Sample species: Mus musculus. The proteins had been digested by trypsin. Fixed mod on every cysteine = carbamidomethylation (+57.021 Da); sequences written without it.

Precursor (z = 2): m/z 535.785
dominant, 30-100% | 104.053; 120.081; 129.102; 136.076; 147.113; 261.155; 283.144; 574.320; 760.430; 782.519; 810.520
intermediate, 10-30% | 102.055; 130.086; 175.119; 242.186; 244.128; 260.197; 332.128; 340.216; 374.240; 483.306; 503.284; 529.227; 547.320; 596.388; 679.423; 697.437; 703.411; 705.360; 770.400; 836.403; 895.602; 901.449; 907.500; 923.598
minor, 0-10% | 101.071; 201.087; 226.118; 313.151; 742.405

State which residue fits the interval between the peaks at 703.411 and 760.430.
The gap equals 57.019 and corresponds to glycine (G), which has a residue mass of 57.021.

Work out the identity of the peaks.
  175.119 y1 +R
  547.320 y5
  703.411 y7 +GV
  760.430 y8 +G
  907.500 y9 +F
  283.144 a2
  120.081 imm F
  136.076 imm Y

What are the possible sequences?
YFGGVTALSR, firm
Further peaks fit a co-eluting peptide: KLPSQSEMMAEINK, 3+, precursor 535.94. Ions: y1 147.113, b2 242.186, y2 261.155, y3 374.240, y4 503.284, y5 574.320, y6 705.360, b7 770.400, y7 836.403, b8 901.449